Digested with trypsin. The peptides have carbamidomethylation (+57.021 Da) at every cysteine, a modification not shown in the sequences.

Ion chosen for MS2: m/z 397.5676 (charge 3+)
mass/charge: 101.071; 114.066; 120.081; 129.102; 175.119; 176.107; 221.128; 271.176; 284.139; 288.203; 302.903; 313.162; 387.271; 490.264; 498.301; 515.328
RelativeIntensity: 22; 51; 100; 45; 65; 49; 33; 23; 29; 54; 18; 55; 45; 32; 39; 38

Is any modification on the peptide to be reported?
No, nothing to report.

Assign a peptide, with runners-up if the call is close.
{"KFVDVSQVIR": 0.99}

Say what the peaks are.
175.119 y1; 288.203 y2; 387.271 y3; 515.328 y4; 490.264 b4; 271.176 y2-NH3; 498.301 y4-NH3; 101.071 imm(Q); 120.081 imm(F)

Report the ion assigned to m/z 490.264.
The identity of the m/z 490.264 peak is b4: the first 4 residues (KFVD), charge 1+.